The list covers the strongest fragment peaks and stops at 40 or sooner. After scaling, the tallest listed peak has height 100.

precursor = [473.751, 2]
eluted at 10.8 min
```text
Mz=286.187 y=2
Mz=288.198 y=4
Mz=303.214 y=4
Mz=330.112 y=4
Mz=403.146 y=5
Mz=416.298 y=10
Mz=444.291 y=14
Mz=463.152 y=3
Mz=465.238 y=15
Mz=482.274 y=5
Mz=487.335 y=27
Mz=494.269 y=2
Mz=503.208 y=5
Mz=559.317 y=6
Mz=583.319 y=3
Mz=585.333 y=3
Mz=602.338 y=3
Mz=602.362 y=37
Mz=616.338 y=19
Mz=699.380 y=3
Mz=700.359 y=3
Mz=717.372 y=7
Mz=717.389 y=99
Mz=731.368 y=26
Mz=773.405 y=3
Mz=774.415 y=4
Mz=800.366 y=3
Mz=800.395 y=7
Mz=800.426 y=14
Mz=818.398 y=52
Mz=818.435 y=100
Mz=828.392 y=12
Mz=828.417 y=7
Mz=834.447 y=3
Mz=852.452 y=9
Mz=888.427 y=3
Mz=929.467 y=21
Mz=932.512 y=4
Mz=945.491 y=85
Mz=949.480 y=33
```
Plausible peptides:
1) KSDGDGVLR (prob. 99%)
Modifications: none
Molecular formula: C38H67N13O15
Calculated mass: 945.4880 Da
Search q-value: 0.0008
Neutral mass: 945.487 Da
Stretches of unproven order: G6-V7, L8-R9
Matched peaks: 288.198 [y2], 444.291 [y4], 465.238 [prec-NH3^2+], 503.208 [b5], 559.317 [y5], 616.338 [y6], 731.368 [y7], 800.395 [y8-H2O], 818.398 [y8]

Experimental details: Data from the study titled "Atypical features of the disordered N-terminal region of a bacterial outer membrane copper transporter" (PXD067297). Biological source: Caulobacter vibrioides NA1000. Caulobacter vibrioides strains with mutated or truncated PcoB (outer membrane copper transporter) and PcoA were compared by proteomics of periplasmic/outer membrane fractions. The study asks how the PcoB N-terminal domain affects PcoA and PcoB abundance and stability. Enzymatic digestion was performed using trypsin. Source instrument: timsTOF Pro.